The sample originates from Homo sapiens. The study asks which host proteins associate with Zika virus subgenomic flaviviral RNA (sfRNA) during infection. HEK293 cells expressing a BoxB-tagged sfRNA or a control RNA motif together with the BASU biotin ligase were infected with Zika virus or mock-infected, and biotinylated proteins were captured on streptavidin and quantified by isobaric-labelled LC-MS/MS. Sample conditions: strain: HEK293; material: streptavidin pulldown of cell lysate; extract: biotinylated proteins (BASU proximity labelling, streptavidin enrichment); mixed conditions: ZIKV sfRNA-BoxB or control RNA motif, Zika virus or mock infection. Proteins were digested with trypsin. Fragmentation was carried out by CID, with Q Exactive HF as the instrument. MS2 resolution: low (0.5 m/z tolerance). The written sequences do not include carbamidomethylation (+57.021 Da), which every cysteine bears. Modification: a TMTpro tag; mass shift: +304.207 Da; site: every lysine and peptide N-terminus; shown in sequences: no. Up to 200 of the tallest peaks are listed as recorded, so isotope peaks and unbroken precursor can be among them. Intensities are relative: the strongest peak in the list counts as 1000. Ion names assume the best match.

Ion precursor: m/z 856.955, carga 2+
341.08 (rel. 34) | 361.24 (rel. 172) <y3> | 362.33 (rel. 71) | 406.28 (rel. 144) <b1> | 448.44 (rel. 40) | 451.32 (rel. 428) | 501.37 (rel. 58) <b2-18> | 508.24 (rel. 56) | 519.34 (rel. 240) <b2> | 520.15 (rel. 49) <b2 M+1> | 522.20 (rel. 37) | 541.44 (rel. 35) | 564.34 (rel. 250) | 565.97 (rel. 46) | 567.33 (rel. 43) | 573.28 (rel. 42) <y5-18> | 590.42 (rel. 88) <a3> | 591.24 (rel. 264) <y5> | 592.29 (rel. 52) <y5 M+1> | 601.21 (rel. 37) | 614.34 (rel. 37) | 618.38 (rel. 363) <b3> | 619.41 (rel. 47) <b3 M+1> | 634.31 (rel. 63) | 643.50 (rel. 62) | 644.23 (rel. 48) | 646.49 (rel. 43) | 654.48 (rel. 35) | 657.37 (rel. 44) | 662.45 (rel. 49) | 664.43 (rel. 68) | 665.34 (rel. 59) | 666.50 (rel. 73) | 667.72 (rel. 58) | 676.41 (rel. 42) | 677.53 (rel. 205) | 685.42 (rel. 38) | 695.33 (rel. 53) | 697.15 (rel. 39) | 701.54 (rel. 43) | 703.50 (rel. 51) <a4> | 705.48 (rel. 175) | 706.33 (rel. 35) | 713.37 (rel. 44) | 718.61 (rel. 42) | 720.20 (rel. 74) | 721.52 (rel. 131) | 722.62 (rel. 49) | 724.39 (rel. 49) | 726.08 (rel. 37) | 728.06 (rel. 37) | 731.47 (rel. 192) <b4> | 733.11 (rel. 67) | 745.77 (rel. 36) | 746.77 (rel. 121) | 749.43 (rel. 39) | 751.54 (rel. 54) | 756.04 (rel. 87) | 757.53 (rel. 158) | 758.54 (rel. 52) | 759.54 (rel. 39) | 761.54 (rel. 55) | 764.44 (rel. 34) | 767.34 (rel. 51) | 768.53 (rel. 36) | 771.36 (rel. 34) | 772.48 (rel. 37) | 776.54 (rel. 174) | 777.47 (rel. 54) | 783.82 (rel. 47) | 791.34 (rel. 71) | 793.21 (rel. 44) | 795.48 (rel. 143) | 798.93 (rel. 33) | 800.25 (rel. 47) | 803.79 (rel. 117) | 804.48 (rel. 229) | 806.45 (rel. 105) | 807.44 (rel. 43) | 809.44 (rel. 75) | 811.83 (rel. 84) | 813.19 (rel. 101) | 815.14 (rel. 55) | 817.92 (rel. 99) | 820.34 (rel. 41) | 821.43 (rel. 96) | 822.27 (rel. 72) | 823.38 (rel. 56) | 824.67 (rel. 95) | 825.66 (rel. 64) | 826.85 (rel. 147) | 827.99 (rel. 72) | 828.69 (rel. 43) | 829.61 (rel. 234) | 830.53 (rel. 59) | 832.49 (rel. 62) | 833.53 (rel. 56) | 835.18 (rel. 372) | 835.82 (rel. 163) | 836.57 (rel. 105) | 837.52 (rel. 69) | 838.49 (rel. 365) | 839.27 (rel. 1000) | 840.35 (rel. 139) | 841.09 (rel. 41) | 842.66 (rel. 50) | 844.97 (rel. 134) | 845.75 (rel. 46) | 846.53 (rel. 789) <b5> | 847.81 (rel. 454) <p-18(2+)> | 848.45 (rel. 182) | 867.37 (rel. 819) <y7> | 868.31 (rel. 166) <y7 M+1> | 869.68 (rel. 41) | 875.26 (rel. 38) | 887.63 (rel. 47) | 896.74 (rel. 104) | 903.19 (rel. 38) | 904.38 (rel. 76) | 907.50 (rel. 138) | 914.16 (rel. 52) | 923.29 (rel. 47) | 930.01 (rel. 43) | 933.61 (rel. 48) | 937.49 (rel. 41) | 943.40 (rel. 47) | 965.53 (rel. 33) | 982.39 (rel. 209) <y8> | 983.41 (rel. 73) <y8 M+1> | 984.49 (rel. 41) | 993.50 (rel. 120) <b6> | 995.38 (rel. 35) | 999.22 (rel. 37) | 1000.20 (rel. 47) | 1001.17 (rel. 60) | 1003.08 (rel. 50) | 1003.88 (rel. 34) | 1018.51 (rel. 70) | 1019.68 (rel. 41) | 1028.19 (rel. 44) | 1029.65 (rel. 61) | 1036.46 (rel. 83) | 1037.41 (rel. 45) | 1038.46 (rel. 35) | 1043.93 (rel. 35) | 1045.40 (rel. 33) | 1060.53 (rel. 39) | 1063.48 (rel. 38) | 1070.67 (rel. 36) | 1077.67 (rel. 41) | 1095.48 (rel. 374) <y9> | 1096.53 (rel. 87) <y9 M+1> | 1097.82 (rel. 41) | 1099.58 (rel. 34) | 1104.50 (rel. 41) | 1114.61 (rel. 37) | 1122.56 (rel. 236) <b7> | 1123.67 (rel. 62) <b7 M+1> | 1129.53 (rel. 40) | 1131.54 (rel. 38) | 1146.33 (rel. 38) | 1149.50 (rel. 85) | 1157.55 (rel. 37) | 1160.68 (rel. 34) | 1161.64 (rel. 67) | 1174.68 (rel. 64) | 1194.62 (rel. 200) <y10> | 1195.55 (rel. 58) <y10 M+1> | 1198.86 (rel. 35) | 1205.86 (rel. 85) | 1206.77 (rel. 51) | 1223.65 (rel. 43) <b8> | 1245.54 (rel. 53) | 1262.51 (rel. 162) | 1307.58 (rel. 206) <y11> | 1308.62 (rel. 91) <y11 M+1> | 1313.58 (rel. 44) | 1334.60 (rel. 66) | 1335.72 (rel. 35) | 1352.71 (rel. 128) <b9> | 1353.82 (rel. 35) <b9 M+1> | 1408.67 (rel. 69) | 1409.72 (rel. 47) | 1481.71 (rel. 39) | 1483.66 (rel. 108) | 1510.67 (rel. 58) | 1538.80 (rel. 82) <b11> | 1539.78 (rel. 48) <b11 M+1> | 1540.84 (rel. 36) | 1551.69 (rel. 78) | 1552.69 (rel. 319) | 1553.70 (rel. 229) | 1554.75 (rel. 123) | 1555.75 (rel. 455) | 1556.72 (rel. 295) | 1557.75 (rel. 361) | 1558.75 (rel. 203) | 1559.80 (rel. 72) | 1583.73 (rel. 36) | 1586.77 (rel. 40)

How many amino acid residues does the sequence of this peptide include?
It contains 12 residues.

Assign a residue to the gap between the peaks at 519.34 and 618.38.
Here the gap is 99.04, a match for valine (V) with its residue mass of 99.07.

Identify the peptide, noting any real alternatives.
TLVLDFETEGER - confident, 99%